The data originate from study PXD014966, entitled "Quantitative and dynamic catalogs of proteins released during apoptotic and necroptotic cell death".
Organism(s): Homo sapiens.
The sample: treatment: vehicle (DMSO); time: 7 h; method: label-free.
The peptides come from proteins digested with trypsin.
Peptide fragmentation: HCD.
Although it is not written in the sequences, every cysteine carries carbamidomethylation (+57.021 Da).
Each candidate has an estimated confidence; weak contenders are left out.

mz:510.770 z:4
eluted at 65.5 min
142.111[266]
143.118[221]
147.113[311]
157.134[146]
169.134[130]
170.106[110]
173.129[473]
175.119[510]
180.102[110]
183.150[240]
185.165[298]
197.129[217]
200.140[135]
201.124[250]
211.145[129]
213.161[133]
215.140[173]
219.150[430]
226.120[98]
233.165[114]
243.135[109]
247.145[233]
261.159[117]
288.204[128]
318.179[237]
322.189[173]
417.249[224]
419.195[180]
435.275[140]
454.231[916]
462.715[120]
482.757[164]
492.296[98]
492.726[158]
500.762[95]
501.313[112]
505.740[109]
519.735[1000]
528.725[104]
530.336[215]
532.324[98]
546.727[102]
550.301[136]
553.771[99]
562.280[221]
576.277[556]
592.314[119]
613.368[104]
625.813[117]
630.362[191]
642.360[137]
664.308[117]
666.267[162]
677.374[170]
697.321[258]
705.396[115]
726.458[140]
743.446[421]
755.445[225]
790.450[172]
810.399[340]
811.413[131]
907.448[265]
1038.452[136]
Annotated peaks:
147.11 y_1 +K
261.16 y_2 +N
318.18 y_3 +G
417.25 y_4 +V
530.34 y_5 +L
677.37 y_6 +M(+15.99)
790.45 y_7 +I
243.14 b_2 +EL
419.20 b_7++
462.72 b_8++ +S
1038.45 b_9 +N
519.74 b_9++
576.28 b_10++ +I
625.81 b_11++ +V
613.37 y_6-CH4SO
726.46 y_7-CH4SO
215.14 a_2
First choice: ELRDHADSNIVIM(+15.99)LVGNK
Probability: 99%
Next best: nothing close
Molecular formula: C86H146N26O29S
Monoisotopic mass: 2039.0470 Da
Intensity explained: 30%
Cleavages seen: 12 of 17
Stretches of unproven order: E1-L2, R3-D7